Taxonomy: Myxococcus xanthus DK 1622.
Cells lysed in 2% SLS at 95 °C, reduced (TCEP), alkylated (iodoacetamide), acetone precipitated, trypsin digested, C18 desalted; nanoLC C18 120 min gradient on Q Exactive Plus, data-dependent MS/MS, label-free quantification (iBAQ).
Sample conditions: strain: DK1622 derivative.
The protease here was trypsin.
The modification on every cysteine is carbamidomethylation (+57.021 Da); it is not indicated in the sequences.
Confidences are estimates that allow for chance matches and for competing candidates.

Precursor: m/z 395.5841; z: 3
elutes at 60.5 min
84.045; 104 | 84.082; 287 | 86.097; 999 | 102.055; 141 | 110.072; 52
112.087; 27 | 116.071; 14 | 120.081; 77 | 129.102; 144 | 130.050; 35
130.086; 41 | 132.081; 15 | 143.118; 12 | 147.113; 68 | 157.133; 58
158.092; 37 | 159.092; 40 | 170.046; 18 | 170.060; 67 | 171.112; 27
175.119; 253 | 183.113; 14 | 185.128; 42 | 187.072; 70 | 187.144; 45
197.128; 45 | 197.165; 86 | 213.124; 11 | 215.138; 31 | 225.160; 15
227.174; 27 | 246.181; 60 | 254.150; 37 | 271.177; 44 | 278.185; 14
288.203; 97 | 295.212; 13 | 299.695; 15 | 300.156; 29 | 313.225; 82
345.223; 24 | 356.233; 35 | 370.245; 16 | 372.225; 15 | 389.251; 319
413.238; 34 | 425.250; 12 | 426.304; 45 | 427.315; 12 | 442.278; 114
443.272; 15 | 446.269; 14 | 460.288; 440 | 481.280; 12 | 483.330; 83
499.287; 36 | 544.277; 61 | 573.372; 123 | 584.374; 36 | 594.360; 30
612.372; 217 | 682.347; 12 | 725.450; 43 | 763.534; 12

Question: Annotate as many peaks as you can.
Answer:
m/z 175.12: y1+
m/z 288.20: y2+
m/z 389.25: y3+
m/z 460.29: y4+
m/z 573.37: y5+
m/z 313.23: b3+
m/z 426.30: b4+
m/z 483.33: b5+
m/z 612.37: b6+
m/z 725.45: b7+
m/z 158.09: y1-NH3+
m/z 271.18: y2-NH3+
m/z 372.23: y3-NH3+
m/z 442.28: y4-H2O+
m/z 278.19: y5-H2O++
m/z 183.11: b2-NH3+
m/z 295.21: b3-H2O+
m/z 594.36: b6-H2O+
m/z 584.37: a6+
m/z 143.12: internal LG-CO
m/z 157.13: internal AL-CO
m/z 171.11: internal LG
m/z 185.13: internal AL
m/z 187.07: internal GE
m/z 187.14: internal TL-CO
m/z 197.13: internal TL-H2O
m/z 215.14: internal TL
m/z 227.17: internal LL
m/z 300.16: internal LGE
m/z 413.24: internal LLGE
m/z 84.05: immonium E-H2O
m/z 84.08: immonium K-NH3
m/z 86.10: immonium L/I
m/z 102.06: immonium E
m/z 112.09: immonium R-NH3

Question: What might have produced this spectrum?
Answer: KALLGELATLR
Confidence: 99%
Lower-ranked matches: -

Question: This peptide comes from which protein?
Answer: Adventurous gliding motility protein AgmK (agmK, Q1D2V1), residues 2021 to 2031.

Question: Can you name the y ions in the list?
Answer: y1, y2, y3, y4 and y5.